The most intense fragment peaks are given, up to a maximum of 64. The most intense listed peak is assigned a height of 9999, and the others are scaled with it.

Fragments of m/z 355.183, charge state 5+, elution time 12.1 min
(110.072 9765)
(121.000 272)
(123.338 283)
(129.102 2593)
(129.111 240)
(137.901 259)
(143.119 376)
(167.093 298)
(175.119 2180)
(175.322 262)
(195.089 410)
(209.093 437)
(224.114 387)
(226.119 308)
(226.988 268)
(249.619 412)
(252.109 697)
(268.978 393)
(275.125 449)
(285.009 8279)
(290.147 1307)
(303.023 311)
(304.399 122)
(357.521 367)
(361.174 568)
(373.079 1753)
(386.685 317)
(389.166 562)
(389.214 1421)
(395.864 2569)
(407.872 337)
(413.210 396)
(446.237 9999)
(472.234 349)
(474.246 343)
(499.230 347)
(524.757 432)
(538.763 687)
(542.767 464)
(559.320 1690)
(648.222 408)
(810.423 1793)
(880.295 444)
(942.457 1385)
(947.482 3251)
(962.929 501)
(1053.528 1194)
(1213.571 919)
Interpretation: DKGIHHHHGGHLGVDR (very high, 98%)
Modified residues: none; Chemical formula: C75H114N30O21; Matched intensity: 59%; Bond coverage: 9 of 15; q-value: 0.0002; Order not shown by the fragments: D1-H5
Fragment annotation: [(175.119, "y1"), (290.147, "y2"), (389.214, "y3"), (446.237, "y4"), (559.320, "y5"), (810.423, "y8"), (947.482, "y9"), (474.246, "y9²⁺"), (407.872, "y11³⁺"), (413.210, "b7²⁺"), (538.763, "b10²⁺"), (1213.571, "b11"), (226.119, "b2-H2O"), (167.093, "int HG-CO"), (195.089, "int HG"), (252.109, "int HGG"), (275.125, "int HH"), (389.166, "int HHGG"), (110.072, "imm. H")]

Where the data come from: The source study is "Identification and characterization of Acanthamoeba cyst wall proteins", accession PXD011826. Source species: Acanthamoeba castellanii str. Neff. Sample details: strain: Neff; material: purified mature cyst walls. Proteolysis was carried out with trypsin.